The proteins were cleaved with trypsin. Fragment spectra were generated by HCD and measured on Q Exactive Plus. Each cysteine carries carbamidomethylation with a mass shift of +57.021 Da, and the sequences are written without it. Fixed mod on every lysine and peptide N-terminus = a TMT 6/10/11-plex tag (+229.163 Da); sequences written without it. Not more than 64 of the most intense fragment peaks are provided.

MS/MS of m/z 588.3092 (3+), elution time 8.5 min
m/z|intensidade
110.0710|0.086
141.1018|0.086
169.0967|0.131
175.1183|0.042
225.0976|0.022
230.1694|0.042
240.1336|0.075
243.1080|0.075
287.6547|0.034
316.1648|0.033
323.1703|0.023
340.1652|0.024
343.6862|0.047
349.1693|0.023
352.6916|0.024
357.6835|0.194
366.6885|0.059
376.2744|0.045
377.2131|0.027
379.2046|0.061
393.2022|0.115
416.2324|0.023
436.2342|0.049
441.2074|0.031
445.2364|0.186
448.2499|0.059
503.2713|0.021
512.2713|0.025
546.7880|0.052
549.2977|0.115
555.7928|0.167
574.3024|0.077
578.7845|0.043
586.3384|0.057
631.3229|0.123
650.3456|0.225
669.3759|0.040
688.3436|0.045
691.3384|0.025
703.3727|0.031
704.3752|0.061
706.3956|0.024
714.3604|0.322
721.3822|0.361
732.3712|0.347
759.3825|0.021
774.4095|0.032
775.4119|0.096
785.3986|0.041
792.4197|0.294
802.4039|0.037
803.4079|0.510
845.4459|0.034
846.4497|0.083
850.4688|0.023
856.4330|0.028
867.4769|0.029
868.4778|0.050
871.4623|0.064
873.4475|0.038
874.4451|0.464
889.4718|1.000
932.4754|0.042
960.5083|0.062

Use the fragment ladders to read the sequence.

Neutral mass 1761.906 Da (precursor m/z 588.3092, 3+).

y series read C-terminus first; origin at water plus a proton (19.018):
y1 175.1183: +156.1005 = R
y3 377.2131: +202.0948 = a gap, perhaps A + M, or T + T
y4 448.2499: +71.0368 = A
y5 549.2977: +101.0478 = T
y6 650.3456: +101.0479 = T
y7 721.3822: +71.0366 = A
y8 792.4197: +71.0375 = A
y9 889.4718: +97.0521 = P
y10 960.5083: +71.0365 = A
Intact peptide (MH+) less the final y ion: 802.40 = residues not identified by this step

b series read N-terminus first; origin at a proton (1.007):
b(n) 574.3024: +573.2951 = residues not identified by this step
b(n) 631.3229: +57.0205 = G
b(n) 732.3712: +101.0483 = T
b(n) 803.4079: +71.0367 = A
b(n) 874.4451: +71.0372 = A

From these steps alone: {573.2951}GTAAPAATTA{202.0948}R.

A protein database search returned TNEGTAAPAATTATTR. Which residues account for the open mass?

573.2951: [TMT6plex]-TNE, 573.296 by calculation
202.0948: TT, 202.095 by calculation
The whole peptide comes to 1761.906 Da, against 1761.906 measured.

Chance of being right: 99%
Labelled peaks: 141.1018 -> int AP-CO; 169.0967 -> int AP; 175.1183 -> y1+; 230.1694 -> cleaved tag; 240.1336 -> int AAP; 377.2131 -> y3+; 436.2342 -> y9-H2O++; 445.2364 -> y9++; 448.2499 -> y4+; 549.2977 -> y5+; 574.3024 -> b3+; 631.3229 -> b4+; 650.3456 -> y6+; 703.3727 -> y7-H2O+; 704.3752 -> a5+; 714.3604 -> b5-H2O+; 721.3822 -> y7+; 732.3712 -> b5+; 774.4095 -> y8-H2O+; 775.4119 -> a6+; 785.3986 -> b6-H2O+; 792.4197 -> y8+; 803.4079 -> b6+; 846.4497 -> a7+; 856.4330 -> b7-H2O+; 871.4623 -> y9-H2O+; 874.4451 -> b7+; 889.4718 -> y9+; 960.5083 -> y10+